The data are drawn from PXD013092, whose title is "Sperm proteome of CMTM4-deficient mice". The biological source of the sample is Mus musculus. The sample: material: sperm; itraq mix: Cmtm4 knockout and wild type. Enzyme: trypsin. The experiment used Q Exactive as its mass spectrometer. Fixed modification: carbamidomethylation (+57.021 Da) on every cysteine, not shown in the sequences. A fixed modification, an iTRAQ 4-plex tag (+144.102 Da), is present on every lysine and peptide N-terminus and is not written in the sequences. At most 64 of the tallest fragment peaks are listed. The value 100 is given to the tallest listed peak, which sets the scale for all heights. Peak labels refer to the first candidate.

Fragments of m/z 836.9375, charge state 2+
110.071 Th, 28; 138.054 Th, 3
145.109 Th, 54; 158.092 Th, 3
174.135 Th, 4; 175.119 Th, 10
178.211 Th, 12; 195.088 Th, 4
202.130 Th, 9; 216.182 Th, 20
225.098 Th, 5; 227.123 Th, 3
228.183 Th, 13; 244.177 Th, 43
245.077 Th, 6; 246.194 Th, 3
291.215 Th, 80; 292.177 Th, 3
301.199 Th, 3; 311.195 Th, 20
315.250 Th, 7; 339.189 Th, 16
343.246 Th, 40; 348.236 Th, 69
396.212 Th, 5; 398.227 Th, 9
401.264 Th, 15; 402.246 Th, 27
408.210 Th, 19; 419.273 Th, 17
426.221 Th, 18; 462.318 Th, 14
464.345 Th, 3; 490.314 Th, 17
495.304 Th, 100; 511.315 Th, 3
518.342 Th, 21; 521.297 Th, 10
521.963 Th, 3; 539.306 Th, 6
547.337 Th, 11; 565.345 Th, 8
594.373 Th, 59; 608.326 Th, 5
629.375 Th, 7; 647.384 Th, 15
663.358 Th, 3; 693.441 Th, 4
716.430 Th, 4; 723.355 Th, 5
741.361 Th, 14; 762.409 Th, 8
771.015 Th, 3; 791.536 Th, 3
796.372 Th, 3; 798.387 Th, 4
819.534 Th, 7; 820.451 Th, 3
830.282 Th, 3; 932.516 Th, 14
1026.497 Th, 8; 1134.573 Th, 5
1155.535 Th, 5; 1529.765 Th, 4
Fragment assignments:
mz,ion
110.071,immonium H
145.109,intact tag
174.135,a1
202.130,b1
291.215,y1
311.195,a2
339.189,b2
398.227,a3
401.264,y2-H2O
402.246,y2-NH3
408.210,b3-H2O
419.273,y2
426.221,b3
518.342,y3
521.297,b4-H2O
539.306,b4
608.326,b5-H2O
629.375,y4-H2O
647.384,y4
723.355,b6-H2O
741.361,b6
762.409,y5
798.387,b7
932.516,y7
1026.497,b9
1134.573,y9
1155.535,b10
Proposed peptides: {"GHSLSDGLDEVQK": 0.99}
Modifications: only the fixed ones
Elemental formula: C65[13C]6H117N19[15N]2O25
Calculated monoisotopic mass: 1671.8671 Da
Error: -4.0 ppm
Backbone bonds with an ion: 11 of 12
Species: Mus musculus
Measured neutral mass: 1671.860 Da